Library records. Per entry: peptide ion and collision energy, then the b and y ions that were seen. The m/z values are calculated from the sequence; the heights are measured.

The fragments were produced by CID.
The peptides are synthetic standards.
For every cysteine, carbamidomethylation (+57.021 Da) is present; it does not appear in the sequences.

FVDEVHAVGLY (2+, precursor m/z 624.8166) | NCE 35
    mz = 182.08, RelativeIntensity = 15, id = y1
    mz = 247.14, RelativeIntensity = 24, id = b2
    mz = 295.17, RelativeIntensity = 7, id = y2
    mz = 352.19, RelativeIntensity = 22, id = y3
    mz = 362.17, RelativeIntensity = 10, id = b3
    mz = 444.23, RelativeIntensity = 2, id = y8²⁺
    mz = 451.26, RelativeIntensity = 4, id = y4
    mz = 477.74, RelativeIntensity = 2, id = b9²⁺
    mz = 491.21, RelativeIntensity = 12, id = b4
    mz = 501.75, RelativeIntensity = 2, id = y9²⁺
    mz = 522.29, RelativeIntensity = 6, id = y5
    mz = 534.28, RelativeIntensity = 61, id = b10²⁺
    mz = 551.28, RelativeIntensity = 2, id = y10²⁺
    mz = 590.28, RelativeIntensity = 10, id = b5
    mz = 659.35, RelativeIntensity = 27, id = y6
    mz = 727.34, RelativeIntensity = 7, id = b6
    mz = 758.42, RelativeIntensity = 15, id = y7
    mz = 798.38, RelativeIntensity = 8, id = b7
    mz = 887.46, RelativeIntensity = 10, id = y8
    mz = 897.45, RelativeIntensity = 94, id = b8
    mz = 954.47, RelativeIntensity = 18, id = b9
    mz = 1002.49, RelativeIntensity = 100, id = y9
    mz = 1067.55, RelativeIntensity = 97, id = b10
    mz = 1101.56, RelativeIntensity = 2, id = y10

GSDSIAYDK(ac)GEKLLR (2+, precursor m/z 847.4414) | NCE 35
    mz = 288.20, RelativeIntensity = 6, id = y2
    mz = 347.12, RelativeIntensity = 9, id = b4
    mz = 401.29, RelativeIntensity = 16, id = y3
    mz = 443.28, RelativeIntensity = 9, id = y7²⁺
    mz = 460.20, RelativeIntensity = 10, id = b5
    mz = 490.22, RelativeIntensity = 3, id = b9²⁺
    mz = 500.79, RelativeIntensity = 7, id = y8²⁺
    mz = 529.38, RelativeIntensity = 35, id = y4
    mz = 531.24, RelativeIntensity = 10, id = b6
    mz = 582.32, RelativeIntensity = 17, id = y9²⁺
    mz = 583.25, RelativeIntensity = 10, id = b11²⁺
    mz = 617.84, RelativeIntensity = 33, id = y10²⁺
    mz = 647.30, RelativeIntensity = 16, id = b12²⁺
    mz = 658.42, RelativeIntensity = 17, id = y5
    mz = 674.39, RelativeIntensity = 22, id = y11²⁺
    mz = 694.30, RelativeIntensity = 15, id = b7
    mz = 703.84, RelativeIntensity = 13, id = b13²⁺
    mz = 715.45, RelativeIntensity = 46, id = y6
    mz = 717.90, RelativeIntensity = 100, id = y12²⁺
    mz = 760.39, RelativeIntensity = 6, id = b14²⁺
    mz = 775.41, RelativeIntensity = 28, id = y13²⁺
    mz = 809.33, RelativeIntensity = 24, id = b8
    mz = 818.93, RelativeIntensity = 14, id = y14²⁺
    mz = 885.55, RelativeIntensity = 95, id = y7
    mz = 979.44, RelativeIntensity = 7, id = b9
    mz = 1000.58, RelativeIntensity = 63, id = y8
    mz = 1036.46, RelativeIntensity = 5, id = b10
    mz = 1163.64, RelativeIntensity = 80, id = y9
    mz = 1165.50, RelativeIntensity = 22, id = b11
    mz = 1234.68, RelativeIntensity = 77, id = y10
    mz = 1293.60, RelativeIntensity = 69, id = b12
    mz = 1347.76, RelativeIntensity = 11, id = y11
    mz = 1406.68, RelativeIntensity = 6, id = b13
    mz = 1434.80, RelativeIntensity = 2, id = y12
    mz = 1519.76, RelativeIntensity = 12, id = b14
    mz = 1549.82, RelativeIntensity = 14, id = y13

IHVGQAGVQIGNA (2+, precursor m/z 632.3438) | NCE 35
    mz = 204.10, RelativeIntensity = 8, id = y2
    mz = 251.15, RelativeIntensity = 7, id = b2
    mz = 261.12, RelativeIntensity = 14, id = y3
    mz = 332.18, RelativeIntensity = 2, id = b7²⁺
    mz = 350.22, RelativeIntensity = 5, id = b3
    mz = 374.20, RelativeIntensity = 25, id = y4
    mz = 381.72, RelativeIntensity = 2, id = b8²⁺
    mz = 407.24, RelativeIntensity = 2, id = b4
    mz = 445.75, RelativeIntensity = 17, id = b9²⁺
    mz = 502.26, RelativeIntensity = 49, id = y5
    mz = 530.80, RelativeIntensity = 20, id = b11²⁺
    mz = 535.30, RelativeIntensity = 19, id = b5
    mz = 575.80, RelativeIntensity = 5, id = y12²⁺
    mz = 587.82, RelativeIntensity = 100, id = b12²⁺
    mz = 601.33, RelativeIntensity = 32, id = y6
    mz = 606.34, RelativeIntensity = 36, id = b6
    mz = 658.35, RelativeIntensity = 7, id = y7
    mz = 663.36, RelativeIntensity = 8, id = b7
    mz = 729.39, RelativeIntensity = 15, id = y8
    mz = 762.43, RelativeIntensity = 62, id = b8
    mz = 857.45, RelativeIntensity = 3, id = y9
    mz = 890.48, RelativeIntensity = 86, id = b9
    mz = 914.47, RelativeIntensity = 5, id = y10
    mz = 1003.57, RelativeIntensity = 85, id = b10
    mz = 1013.54, RelativeIntensity = 7, id = y11
    mz = 1060.59, RelativeIntensity = 30, id = b11

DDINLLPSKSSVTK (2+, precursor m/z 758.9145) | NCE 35
    mz = 248.16, RelativeIntensity = 1, id = y2
    mz = 344.15, RelativeIntensity = 3, id = b3
    mz = 434.26, RelativeIntensity = 1, id = y4
    mz = 458.19, RelativeIntensity = 8, id = b4
    mz = 473.78, RelativeIntensity = 1, id = y9²⁺
    mz = 521.29, RelativeIntensity = 3, id = y5
    mz = 530.32, RelativeIntensity = 2, id = y10²⁺
    mz = 571.27, RelativeIntensity = 24, id = b5
    mz = 587.35, RelativeIntensity = 10, id = y11²⁺
    mz = 635.34, RelativeIntensity = 1, id = b12²⁺
    mz = 643.89, RelativeIntensity = 29, id = y12²⁺
    mz = 649.39, RelativeIntensity = 2, id = y6
    mz = 684.36, RelativeIntensity = 12, id = b6
    mz = 685.86, RelativeIntensity = 3, id = b13²⁺
    mz = 701.40, RelativeIntensity = 11, id = y13²⁺
    mz = 736.42, RelativeIntensity = 5, id = y7
    mz = 833.47, RelativeIntensity = 100, id = y8
    mz = 946.56, RelativeIntensity = 32, id = y9
    mz = 1059.64, RelativeIntensity = 8, id = y10
    mz = 1173.68, RelativeIntensity = 5, id = y11
    mz = 1269.67, RelativeIntensity = 3, id = b12
    mz = 1370.72, RelativeIntensity = 2, id = b13

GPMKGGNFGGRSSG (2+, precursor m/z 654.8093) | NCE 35
    mz = 286.12, RelativeIntensity = 5, id = b3
    mz = 414.22, RelativeIntensity = 6, id = b4
    mz = 463.23, RelativeIntensity = 3, id = y5
    mz = 471.24, RelativeIntensity = 5, id = b5
    mz = 512.25, RelativeIntensity = 41, id = y11²⁺
    mz = 520.25, RelativeIntensity = 13, id = y6
    mz = 528.26, RelativeIntensity = 2, id = b6
    mz = 530.26, RelativeIntensity = 9, id = b11²⁺
    mz = 573.78, RelativeIntensity = 7, id = b12²⁺
    mz = 577.77, RelativeIntensity = 11, id = y12²⁺
    mz = 617.29, RelativeIntensity = 10, id = b13²⁺
    mz = 626.30, RelativeIntensity = 8, id = y13²⁺
    mz = 642.30, RelativeIntensity = 3, id = b7
    mz = 667.32, RelativeIntensity = 10, id = y7
    mz = 781.36, RelativeIntensity = 6, id = y8
    mz = 789.37, RelativeIntensity = 5, id = b8
    mz = 838.38, RelativeIntensity = 17, id = y9
    mz = 846.39, RelativeIntensity = 2, id = b9
    mz = 895.40, RelativeIntensity = 100, id = y10
    mz = 1023.50, RelativeIntensity = 13, id = y11
    mz = 1154.54, RelativeIntensity = 4, id = y12

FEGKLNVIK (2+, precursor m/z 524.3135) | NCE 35
    mz = 260.20, RelativeIntensity = 9, id = y2
    mz = 277.12, RelativeIntensity = 28, id = b2
    mz = 334.14, RelativeIntensity = 5, id = b3
    mz = 359.27, RelativeIntensity = 3, id = y3
    mz = 386.26, RelativeIntensity = 58, id = y7²⁺
    mz = 394.72, RelativeIntensity = 4, id = b7²⁺
    mz = 450.78, RelativeIntensity = 11, id = y8²⁺
    mz = 451.26, RelativeIntensity = 5, id = b8²⁺
    mz = 462.23, RelativeIntensity = 4, id = b4
    mz = 473.31, RelativeIntensity = 11, id = y4
    mz = 575.32, RelativeIntensity = 6, id = b5
    mz = 586.39, RelativeIntensity = 31, id = y5
    mz = 689.36, RelativeIntensity = 3, id = b6
    mz = 714.49, RelativeIntensity = 6, id = y6
    mz = 771.51, RelativeIntensity = 100, id = y7
    mz = 788.43, RelativeIntensity = 23, id = b7
    mz = 900.55, RelativeIntensity = 5, id = y8
    mz = 901.51, RelativeIntensity = 29, id = b8

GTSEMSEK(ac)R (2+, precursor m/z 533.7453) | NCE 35
    mz = 159.08, RelativeIntensity = 2, id = b2
    mz = 175.12, RelativeIntensity = 8, id = y1
    mz = 345.22, RelativeIntensity = 24, id = y2
    mz = 346.67, RelativeIntensity = 6, id = y5²⁺
    mz = 375.15, RelativeIntensity = 10, id = b4
    mz = 411.19, RelativeIntensity = 2, id = y6²⁺
    mz = 454.71, RelativeIntensity = 67, id = y7²⁺
    mz = 474.27, RelativeIntensity = 28, id = y3
    mz = 505.23, RelativeIntensity = 4, id = y8²⁺
    mz = 506.19, RelativeIntensity = 35, id = b5
    mz = 561.30, RelativeIntensity = 100, id = y4
    mz = 593.22, RelativeIntensity = 8, id = b6
    mz = 692.34, RelativeIntensity = 73, id = y5
    mz = 722.27, RelativeIntensity = 7, id = b7
    mz = 821.38, RelativeIntensity = 17, id = y6
    mz = 892.37, RelativeIntensity = 11, id = b8
    mz = 908.41, RelativeIntensity = 22, id = y7

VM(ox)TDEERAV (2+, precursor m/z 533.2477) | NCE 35
    mz = 189.12, RelativeIntensity = 1, id = y2
    mz = 247.11, RelativeIntensity = 24, id = b2
    mz = 345.22, RelativeIntensity = 6, id = y3
    mz = 348.16, RelativeIntensity = 6, id = b3
    mz = 410.20, RelativeIntensity = 1, id = y7²⁺
    mz = 439.19, RelativeIntensity = 8, id = b7²⁺
    mz = 463.19, RelativeIntensity = 5, id = b4
    mz = 474.27, RelativeIntensity = 51, id = y4
    mz = 483.71, RelativeIntensity = 22, id = y8²⁺
    mz = 592.23, RelativeIntensity = 4, id = b5
    mz = 603.31, RelativeIntensity = 11, id = y5
    mz = 718.34, RelativeIntensity = 16, id = y6
    mz = 721.27, RelativeIntensity = 2, id = b6
    mz = 819.38, RelativeIntensity = 100, id = y7
    mz = 877.37, RelativeIntensity = 3, id = b7
    mz = 948.41, RelativeIntensity = 3, id = b8
    mz = 966.42, RelativeIntensity = 4, id = y8

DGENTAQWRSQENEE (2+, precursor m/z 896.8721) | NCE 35
    mz = 277.10, RelativeIntensity = 1, id = y2
    mz = 391.15, RelativeIntensity = 6, id = y3
    mz = 416.14, RelativeIntensity = 2, id = b4
    mz = 517.19, RelativeIntensity = 6, id = b5
    mz = 520.19, RelativeIntensity = 5, id = y4
    mz = 588.23, RelativeIntensity = 11, id = b6
    mz = 637.28, RelativeIntensity = 1, id = b11²⁺
    mz = 648.25, RelativeIntensity = 4, id = y5
    mz = 701.80, RelativeIntensity = 3, id = b12²⁺
    mz = 716.28, RelativeIntensity = 12, id = b7
    mz = 735.28, RelativeIntensity = 18, id = y6
    mz = 746.33, RelativeIntensity = 10, id = y12²⁺
    mz = 758.82, RelativeIntensity = 12, id = b13²⁺
    mz = 810.85, RelativeIntensity = 3, id = y13²⁺
    mz = 823.35, RelativeIntensity = 100, id = b14²⁺
    mz = 839.36, RelativeIntensity = 8, id = y14²⁺
    mz = 891.38, RelativeIntensity = 11, id = y7
    mz = 902.36, RelativeIntensity = 2, id = b8
    mz = 1058.46, RelativeIntensity = 41, id = b9
    mz = 1077.46, RelativeIntensity = 49, id = y8
    mz = 1145.50, RelativeIntensity = 12, id = b10
    mz = 1205.52, RelativeIntensity = 25, id = y9
    mz = 1273.56, RelativeIntensity = 23, id = b11
    mz = 1276.56, RelativeIntensity = 12, id = y10
    mz = 1377.60, RelativeIntensity = 6, id = y11
    mz = 1402.60, RelativeIntensity = 24, id = b12
    mz = 1491.65, RelativeIntensity = 1, id = y12
    mz = 1516.64, RelativeIntensity = 6, id = b13